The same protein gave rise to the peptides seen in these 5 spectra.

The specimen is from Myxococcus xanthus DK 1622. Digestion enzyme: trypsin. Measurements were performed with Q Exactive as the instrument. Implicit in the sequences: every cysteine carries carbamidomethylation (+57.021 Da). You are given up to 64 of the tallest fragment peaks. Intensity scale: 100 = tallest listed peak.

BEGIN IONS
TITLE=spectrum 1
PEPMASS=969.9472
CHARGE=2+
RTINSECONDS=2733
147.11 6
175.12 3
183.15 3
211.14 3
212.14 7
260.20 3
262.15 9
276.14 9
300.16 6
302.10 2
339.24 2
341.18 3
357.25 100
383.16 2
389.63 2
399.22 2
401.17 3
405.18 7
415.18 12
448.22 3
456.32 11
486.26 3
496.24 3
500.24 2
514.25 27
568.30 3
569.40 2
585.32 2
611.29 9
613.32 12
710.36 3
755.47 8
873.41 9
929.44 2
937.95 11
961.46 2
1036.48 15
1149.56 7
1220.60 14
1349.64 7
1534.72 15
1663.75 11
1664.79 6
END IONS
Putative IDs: {"M[Oxidation]KEGQEAIYYVYGESR": "near certain"}
What each peak is:
175.12	y1 +R
262.15	y2 +S
448.22	y4 +GE
611.29	y5 +Y
710.36	y6 +V
873.41	y7 +Y
1036.48	y8 +Y
1149.56	y9 +I
1220.60	y10 +A
1349.64	y11 +E
1534.72	y13 +GQ
1663.75	y14 +E
276.14	b2 +M[Oxidation]K
405.18	b3 +E
212.14	b2-64
341.18	b3-64
937.95	parent-64(2+)

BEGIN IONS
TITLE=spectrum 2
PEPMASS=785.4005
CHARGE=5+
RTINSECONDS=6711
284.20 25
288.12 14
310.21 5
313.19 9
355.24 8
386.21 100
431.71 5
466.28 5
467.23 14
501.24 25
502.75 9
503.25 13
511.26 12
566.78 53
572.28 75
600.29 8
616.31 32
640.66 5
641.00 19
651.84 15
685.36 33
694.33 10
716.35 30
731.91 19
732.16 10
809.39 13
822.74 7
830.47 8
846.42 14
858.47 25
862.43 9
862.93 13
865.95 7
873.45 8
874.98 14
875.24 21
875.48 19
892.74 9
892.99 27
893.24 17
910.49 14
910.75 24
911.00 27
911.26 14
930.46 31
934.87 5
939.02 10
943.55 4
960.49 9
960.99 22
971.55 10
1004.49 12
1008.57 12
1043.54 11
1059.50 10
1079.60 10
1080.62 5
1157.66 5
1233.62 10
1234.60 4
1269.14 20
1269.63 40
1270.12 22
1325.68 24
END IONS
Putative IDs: {"AVHDRDPAAAQVAEWIELLHDQALLTEGSTIADPNR": "near certain"}
What each peak is:
386.21	y3 +PNR
501.24	y4 +D
572.28	y5 +A
685.36	y6 +I
873.45	y8 +ST
930.46	y9 +G
1059.50	y10 +E
694.33	b6
862.43	b8 +PA
431.71	b8(2+)
467.23	b9(2+) +A
1004.49	b10 +A
502.75	b10(2+)
566.78	b11(2+) +Q
616.31	b12(2+) +V
651.84	b13(2+) +A
716.35	b14(2+) +E
809.39	b15(2+) +W
865.95	b16(2+) +I
1043.54	b19(2+) +ELL
1233.62	b22(2+) +HDQ
822.74	b22(3+)
1269.14	b23(2+) +A
846.42	b23(3+)
1325.68	b24(2+) +L
288.12	TEG internal
313.19	QAL internal

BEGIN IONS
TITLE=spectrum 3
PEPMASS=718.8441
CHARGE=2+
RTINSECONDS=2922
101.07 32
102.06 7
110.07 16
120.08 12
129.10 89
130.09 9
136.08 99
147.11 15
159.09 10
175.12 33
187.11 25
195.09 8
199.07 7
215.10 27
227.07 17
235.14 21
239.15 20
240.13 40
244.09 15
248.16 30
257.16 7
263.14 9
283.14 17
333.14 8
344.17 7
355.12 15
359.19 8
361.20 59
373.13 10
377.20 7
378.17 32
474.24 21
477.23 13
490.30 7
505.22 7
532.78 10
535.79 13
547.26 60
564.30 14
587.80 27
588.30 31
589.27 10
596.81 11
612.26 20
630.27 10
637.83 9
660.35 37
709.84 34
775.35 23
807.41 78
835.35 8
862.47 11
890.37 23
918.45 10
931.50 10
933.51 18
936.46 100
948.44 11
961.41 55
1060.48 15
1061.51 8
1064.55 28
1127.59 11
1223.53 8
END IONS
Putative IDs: {"EDQKEFLGEWR": "near certain"}
What each peak is:
175.12	y1 +R
361.20	y2 +W
547.26	y4 +GE
660.35	y5 +L
807.41	y6 +F
936.46	y7 +E
1064.55	y8 +K
532.78	y8(2+)
596.81	y9(2+) +Q
373.13	b3 +EDQ
630.27	b5 +KE
344.17	y2-17
918.45	y7-18
587.80	y9-18(2+)
588.30	y9-17(2+)
227.07	b2-18
355.12	b3-18
612.26	b5-18
102.06	a1
709.84	parent-18(2+)
244.09	DQ internal
257.16	QK internal
101.07	Imm-Q
120.08	Imm-F
159.09	Imm-W
Looks chimeric with: YFGHACVLLETK, charge 2, m/z 719.36; its peaks: y1 147.11, y2 248.16, y3 377.20, b4 505.22, b7 835.35, y7 862.47, y8 933.51, b8 948.44, y10 1127.59

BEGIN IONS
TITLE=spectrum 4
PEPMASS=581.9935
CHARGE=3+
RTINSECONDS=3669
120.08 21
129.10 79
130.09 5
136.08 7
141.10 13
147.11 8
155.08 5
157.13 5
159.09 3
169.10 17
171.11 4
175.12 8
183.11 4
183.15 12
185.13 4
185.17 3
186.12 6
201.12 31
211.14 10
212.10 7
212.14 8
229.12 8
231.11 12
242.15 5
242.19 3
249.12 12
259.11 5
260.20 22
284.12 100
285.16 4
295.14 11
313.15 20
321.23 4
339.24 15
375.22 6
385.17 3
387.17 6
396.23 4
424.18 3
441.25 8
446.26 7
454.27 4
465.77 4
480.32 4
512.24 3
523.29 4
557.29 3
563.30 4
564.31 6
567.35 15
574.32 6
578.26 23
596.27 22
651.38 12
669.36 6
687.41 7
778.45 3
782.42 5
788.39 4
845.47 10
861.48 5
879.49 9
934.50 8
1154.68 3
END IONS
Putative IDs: {"EFQGKPLVSALQADLK": "near certain"}
What each peak is:
147.11	y1 +K
260.20	y2 +L
375.22	y3 +D
446.26	y4 +A
574.32	y5 +Q
687.41	y6 +L
845.47	y8 +SA
1154.68	y11 +PLV
129.10	y1-18
130.09	y1-17
242.19	y2-18
557.29	y5-17
259.11	b2-18
387.17	b3-18
782.42	b7-18
441.25	b8-18(2+)
249.12	a2
120.08	Imm-F

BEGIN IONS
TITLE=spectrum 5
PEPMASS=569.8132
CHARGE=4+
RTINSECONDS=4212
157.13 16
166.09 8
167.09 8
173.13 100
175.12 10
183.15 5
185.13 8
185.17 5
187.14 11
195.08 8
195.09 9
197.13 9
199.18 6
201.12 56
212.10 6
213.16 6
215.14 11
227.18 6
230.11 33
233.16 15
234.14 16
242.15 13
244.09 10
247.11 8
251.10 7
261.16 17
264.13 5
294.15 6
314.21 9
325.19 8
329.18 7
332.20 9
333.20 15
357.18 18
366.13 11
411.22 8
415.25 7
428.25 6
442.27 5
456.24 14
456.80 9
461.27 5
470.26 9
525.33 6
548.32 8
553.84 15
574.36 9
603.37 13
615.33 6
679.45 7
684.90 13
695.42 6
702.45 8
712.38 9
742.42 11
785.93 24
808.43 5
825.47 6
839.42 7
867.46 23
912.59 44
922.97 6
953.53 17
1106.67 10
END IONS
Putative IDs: {"SLITQYSDYVGHPIKLQVSK": "near certain"}
What each peak is:
234.14	y2 +SK
461.27	y4 +QV
574.36	y5 +L
702.45	y6 +K
912.59	y8 +PI
456.80	y8(2+)
525.33	y9(2+) +H
1106.67	y10 +G
553.84	y10(2+)
603.37	y11(2+) +V
684.90	y12(2+) +Y
742.42	y13(2+) +D
785.93	y14(2+) +S
867.46	y15(2+) +Y
201.12	b2 +SL
314.21	b3 +I
415.25	b4 +T
922.97	y16-17(2+)
173.13	a2
167.09	GH-28 internal
187.14	IT-28 internal
195.09	GH internal
197.13	IT-18 internal
199.18	LI-28 internal
212.10	TQ-18 internal
215.14	IT internal
227.18	LI internal
230.11	TQ internal
242.15	LQ internal
251.10	YS internal
294.15	VGH internal
366.13	YSD internal
428.25	LQVS internal
679.45	PIKLQV internal

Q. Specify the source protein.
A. Chaperone protein HtpG (htpG, Q1CZI7).

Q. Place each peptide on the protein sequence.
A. EDQKEFLGEWR (187-197), SLITQYSDYVGHPIKLQVSK (200-219), MKEGQEAIYYVYGESR (428-443), EFQGKPLVSALQADLK (479-494), AVHDRDPAAAQVAEWIELLHDQALLTEGSTIADPNR (588-623).

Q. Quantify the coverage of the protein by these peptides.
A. Together they cover 99 out of 654 residues (15%).